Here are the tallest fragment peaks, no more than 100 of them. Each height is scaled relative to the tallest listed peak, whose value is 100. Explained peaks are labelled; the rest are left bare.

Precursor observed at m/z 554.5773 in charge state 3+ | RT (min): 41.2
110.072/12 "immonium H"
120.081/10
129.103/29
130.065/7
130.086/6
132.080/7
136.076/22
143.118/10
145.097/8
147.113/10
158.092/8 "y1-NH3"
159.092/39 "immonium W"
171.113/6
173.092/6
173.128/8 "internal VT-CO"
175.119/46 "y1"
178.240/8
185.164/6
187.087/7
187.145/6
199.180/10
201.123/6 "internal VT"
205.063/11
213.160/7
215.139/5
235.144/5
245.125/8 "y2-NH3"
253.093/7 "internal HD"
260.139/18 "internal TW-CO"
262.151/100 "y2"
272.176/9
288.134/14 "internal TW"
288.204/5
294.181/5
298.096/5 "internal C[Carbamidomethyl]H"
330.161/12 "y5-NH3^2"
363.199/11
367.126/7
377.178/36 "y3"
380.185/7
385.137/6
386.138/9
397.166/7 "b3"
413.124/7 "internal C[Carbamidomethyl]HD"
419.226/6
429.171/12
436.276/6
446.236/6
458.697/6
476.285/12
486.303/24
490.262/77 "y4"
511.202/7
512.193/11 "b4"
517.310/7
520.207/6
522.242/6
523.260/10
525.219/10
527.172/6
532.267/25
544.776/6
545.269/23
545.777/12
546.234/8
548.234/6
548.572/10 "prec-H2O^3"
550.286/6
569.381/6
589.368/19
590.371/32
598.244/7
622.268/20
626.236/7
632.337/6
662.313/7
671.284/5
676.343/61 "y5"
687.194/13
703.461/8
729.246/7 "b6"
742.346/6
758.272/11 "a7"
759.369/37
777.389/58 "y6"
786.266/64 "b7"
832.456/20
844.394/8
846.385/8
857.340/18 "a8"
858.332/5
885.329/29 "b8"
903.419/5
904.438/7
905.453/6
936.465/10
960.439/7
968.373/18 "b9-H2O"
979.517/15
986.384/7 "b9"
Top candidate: VC[Carbamidomethyl]HDC[Carbamidomethyl]GGVTWIDSR, 99%
Mods: carbamidomethylation on C2 and carbamidomethylation on C5 | Molecular formula: C68H104N22O23S2 | Mass error: +0.9 ppm | Matched intensity: 50% | Bond coverage: 10 of 13 | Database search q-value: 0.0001 | Precursor neutral mass: 1660.710 Da

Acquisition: Sample: Moorella thermoacetica ATCC 39073. Protein digestion was performed with trypsin. Acquired on Orbitrap Fusion Lumos with HCD.